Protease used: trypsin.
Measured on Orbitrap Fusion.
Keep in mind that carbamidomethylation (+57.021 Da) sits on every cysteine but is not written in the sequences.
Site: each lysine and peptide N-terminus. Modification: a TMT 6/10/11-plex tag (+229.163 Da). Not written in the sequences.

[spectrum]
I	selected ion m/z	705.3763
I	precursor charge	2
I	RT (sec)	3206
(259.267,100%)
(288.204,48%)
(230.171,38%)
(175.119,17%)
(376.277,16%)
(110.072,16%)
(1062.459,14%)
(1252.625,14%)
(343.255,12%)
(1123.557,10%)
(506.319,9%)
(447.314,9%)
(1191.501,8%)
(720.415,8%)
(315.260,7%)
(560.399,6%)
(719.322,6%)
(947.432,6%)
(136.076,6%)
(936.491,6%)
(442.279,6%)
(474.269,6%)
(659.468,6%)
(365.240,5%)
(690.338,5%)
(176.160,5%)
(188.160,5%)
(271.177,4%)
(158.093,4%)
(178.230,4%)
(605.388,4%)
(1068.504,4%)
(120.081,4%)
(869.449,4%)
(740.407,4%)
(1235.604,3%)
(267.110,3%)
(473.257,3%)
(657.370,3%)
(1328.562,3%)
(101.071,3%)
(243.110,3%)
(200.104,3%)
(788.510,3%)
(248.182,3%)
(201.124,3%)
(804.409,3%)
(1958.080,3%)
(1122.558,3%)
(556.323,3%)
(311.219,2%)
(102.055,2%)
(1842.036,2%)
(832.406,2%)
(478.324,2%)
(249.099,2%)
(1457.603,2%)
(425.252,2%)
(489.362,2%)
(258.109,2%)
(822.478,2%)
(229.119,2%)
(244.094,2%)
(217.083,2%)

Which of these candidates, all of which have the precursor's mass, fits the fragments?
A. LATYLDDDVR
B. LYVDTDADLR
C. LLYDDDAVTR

Best fit: B
The b and y ions that match come to 2 for A, 10 for B and 2 for C.

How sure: 0.99
Fragment ions: 136.076 is Y immonium, 158.093 is y_1-17, 175.119 is y_1, 230.171 is intact tag, 271.177 is y_2-17, 288.204 is y_2, 315.260 is a_1, 343.255 is b_1, 474.269 is y_4, 478.324 is a_2, 506.319 is b_2, 605.388 is b_3, 690.338 is y_6, 720.415 is b_4, 936.491 is b_6, 1122.558 is b_8